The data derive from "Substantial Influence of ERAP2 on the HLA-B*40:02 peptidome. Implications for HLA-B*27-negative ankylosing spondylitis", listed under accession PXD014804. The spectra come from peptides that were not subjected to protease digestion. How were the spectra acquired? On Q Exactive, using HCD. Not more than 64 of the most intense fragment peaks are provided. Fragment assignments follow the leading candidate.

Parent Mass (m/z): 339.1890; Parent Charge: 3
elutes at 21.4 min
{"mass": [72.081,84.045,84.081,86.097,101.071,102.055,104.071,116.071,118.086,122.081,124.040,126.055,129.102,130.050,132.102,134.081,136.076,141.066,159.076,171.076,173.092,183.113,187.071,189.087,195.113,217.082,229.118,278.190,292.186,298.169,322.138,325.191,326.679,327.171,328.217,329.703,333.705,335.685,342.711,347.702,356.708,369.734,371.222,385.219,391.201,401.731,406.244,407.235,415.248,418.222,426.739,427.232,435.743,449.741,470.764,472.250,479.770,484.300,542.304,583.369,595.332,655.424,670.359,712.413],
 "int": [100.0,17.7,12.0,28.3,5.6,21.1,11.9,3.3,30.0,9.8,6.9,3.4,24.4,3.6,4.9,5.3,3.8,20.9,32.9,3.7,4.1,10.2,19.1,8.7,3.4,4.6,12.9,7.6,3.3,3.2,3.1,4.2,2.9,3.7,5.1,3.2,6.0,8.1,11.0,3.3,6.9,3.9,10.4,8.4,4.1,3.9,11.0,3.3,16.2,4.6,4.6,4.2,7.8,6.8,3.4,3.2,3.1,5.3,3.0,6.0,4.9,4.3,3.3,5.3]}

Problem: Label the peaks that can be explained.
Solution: 118.086 (y1 +V); 415.248 (y7++); 479.770 (y8++ +E); 187.071 (b2 +GE); 542.304 (b5 +ARK); 670.359 (b6 +Q); 335.685 (b6++); 385.219 (b7++ +V); 449.741 (b8++ +E); 229.118 (y2-H2O); 406.244 (y7-H2O++); 470.764 (y8-H2O++); 326.679 (b6-H2O++); 327.171 (b6-NH3++); 159.076 (a2); 484.300 (int. ARKQ); 72.081 (imm(V)); 84.045 (imm(E-H2O)); 84.081 (imm(K-NH3)); 101.071 (imm(Q)); 102.055 (imm(E))

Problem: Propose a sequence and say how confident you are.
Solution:
1) GEARKQVEV (99%)

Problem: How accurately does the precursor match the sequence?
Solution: That is an error of -0.6 ppm, since the calculated m/z is 339.1892.

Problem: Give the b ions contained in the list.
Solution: b2, b5, b6, b7 and b8.

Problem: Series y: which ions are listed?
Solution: y1, y7 and y8.